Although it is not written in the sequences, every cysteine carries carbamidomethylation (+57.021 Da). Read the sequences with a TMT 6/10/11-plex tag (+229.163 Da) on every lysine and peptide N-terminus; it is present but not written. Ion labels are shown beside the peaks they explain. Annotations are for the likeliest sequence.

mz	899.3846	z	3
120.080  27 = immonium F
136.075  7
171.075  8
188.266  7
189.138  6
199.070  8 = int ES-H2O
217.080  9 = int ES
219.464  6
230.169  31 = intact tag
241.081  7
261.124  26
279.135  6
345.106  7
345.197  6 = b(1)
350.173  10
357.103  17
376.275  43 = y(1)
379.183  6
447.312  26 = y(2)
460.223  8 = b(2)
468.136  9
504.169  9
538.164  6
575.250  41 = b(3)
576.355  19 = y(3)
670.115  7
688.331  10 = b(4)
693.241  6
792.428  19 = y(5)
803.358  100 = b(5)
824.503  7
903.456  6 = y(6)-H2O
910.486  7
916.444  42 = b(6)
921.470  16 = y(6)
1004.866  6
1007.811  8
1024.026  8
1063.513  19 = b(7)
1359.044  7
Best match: DDDIDLFGS(+79.97)DDEEESEEAK [0.99]
Elemental formula: C103[13C]8H169N22[15N]2O51P
Theoretical neutral mass: 2695.1315 Da
Mass error: +0.2 ppm
Intensity explained: 69%
Bonds covered: 12 of 18
From protein: Elongation factor 1-beta (EEF1B2, P24534)
Termini: one end was not made by the enzyme

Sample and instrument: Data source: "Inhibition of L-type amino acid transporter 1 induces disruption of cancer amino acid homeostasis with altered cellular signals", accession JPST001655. Species of origin: Homo sapiens. Sample conditions: material: biliary tract cancer cells; strain: KKU-100; time: 15 min; extract: Fe(III)-IMAC phosphopeptide enrichment. Protease for the digest: trypsin. The spectra were recorded on Q Exactive.